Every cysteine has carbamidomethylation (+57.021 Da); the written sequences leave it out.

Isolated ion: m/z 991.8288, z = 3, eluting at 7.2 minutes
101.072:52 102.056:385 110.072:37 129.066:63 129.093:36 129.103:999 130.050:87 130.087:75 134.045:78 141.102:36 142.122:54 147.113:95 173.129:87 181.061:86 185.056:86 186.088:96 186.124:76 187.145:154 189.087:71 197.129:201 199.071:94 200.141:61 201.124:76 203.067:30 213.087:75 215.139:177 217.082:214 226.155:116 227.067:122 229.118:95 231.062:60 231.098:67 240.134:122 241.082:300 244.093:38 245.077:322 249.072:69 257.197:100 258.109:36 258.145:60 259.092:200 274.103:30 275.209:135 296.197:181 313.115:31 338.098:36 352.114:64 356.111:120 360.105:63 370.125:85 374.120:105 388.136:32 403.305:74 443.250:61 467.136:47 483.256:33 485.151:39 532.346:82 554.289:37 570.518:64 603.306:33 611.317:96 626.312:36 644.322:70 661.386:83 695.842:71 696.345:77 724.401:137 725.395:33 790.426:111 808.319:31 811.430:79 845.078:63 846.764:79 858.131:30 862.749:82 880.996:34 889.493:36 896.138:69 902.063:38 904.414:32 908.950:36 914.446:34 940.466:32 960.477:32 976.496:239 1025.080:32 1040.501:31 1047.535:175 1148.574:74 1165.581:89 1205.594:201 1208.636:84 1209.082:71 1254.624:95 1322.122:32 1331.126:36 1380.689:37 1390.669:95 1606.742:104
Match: LTVENSPKQEAGISEGQGTAGEEEEKKK (0.99)
Modified residues: none
Molecular formula: C123H205N35O50
Precursor error: +2.4 ppm
Precursor neutral mass: 2972.465 Da
Fragment ions: 147.11 y1, 275.21 y2, 403.31 y3, 532.35 y4, 661.39 y5, 790.43 y6, 976.50 y8, 1047.54 y9, 1148.57 y10, 1205.59 y11, 603.31 y11++, 1390.67 y13, 695.84 y13++, 1606.74 y15, 1165.58 y22++, 1209.08 y23++, 215.14 b2, 443.25 b4, 644.32 b6, 1254.62 b12, 129.10 y1-H2O, 130.09 y1-NH3, 257.20 y2-H2O, 1322.12 y25-NH3++, 197.13 b2-H2O, 296.20 b3-H2O, 626.31 b6-H2O, 187.15 a2, 240.13 internal GIS-H2O, 258.11 internal EAG, 258.15 internal GIS, 274.10 internal SEG, 370.13 internal EEE-H2O, 388.14 internal EEE, 483.26 internal PKQE, 554.29 internal PKQEA, 611.32 internal PKQEAG, 101.07 Q immonium, 102.06 E immonium, 696.35 y13++ M+1

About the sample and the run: The specimen is from Homo sapiens. Conditions of this sample: material: peripheral blood mononuclear cells; treatment: inflammatory stimulation plus dexamethasone; extract: nuclear proteins; method: Q Exactive LC-MS/MS. Proteolytic enzyme: trypsin. The peptide ions were fragmented by HCD.